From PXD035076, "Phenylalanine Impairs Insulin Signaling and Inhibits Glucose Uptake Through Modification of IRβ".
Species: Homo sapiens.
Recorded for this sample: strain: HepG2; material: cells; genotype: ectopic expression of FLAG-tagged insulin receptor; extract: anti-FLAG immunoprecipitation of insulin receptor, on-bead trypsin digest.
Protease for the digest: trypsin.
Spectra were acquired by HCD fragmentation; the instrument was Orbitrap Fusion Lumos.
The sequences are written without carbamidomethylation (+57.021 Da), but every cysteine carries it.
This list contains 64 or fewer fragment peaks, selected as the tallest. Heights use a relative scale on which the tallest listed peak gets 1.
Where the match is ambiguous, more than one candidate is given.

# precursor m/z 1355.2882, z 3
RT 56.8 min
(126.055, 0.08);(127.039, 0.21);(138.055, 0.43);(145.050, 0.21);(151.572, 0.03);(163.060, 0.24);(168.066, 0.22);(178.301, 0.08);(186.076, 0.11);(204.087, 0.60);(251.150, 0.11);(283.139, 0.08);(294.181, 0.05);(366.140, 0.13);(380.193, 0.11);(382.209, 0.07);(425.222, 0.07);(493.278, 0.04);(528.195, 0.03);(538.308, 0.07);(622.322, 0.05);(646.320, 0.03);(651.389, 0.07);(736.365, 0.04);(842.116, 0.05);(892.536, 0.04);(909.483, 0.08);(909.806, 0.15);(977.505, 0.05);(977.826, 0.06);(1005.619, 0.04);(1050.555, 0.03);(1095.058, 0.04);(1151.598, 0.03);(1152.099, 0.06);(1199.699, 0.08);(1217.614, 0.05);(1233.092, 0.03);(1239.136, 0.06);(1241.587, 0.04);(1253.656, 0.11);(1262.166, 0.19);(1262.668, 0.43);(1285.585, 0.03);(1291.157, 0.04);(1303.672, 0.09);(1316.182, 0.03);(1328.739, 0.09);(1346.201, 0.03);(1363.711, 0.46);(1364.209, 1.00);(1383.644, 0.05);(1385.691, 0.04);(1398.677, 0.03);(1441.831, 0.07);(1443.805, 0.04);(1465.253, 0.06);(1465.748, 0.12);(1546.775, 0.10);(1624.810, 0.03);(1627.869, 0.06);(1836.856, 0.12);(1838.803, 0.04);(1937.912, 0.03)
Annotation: 294.18 -> y_2 +FK, 425.22 -> y_3 +M, 538.31 -> y_4 +L, 651.39 -> y_5 +L, 892.54 -> y_7 +QI, 1005.62 -> y_8 +L, 1199.70 -> y_10 +GH, 1328.74 -> y_11 +E, 1441.83 -> y_12 +I, 251.15 -> b_2 +LH, 380.19 -> b_3 +E, 493.28 -> b_4 +L, 622.32 -> b_5 +E, 736.37 -> b_6 +N, 138.06 -> HexNAc fragment, 168.07 -> HexNAc-2H2O, 186.08 -> HexNAc-H2O, 204.09 -> HexNAc, 366.14 -> HexHexNAc, 528.20 -> Hex2HexNAc, 1262.17 -> Y0^2+, 1363.71 -> Y1^2+, 1465.25 -> Y2^2+, 1262.67 -> Y0^2+ M+1, 1364.21 -> Y1^2+ M+1, 1465.75 -> Y2^2+ M+1
Peptide candidates:
  LHELEN(HexNAc2Hex7)CSVIEGHLQILLMFK (prob. 90%)
Chemical formula: C171H279N31O77S2
Mass error: +2.9 ppm
Intensity explained: 64%
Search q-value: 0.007
Protein: Insulin receptor (INSR, P06213)
Location: 47-67
Organism: Homo sapiens
Observed mass: 4062.843 Da
Residues whose order the peaks leave open: L1-H2, C7-V9, G12-H13, Q15-I16, F20-K21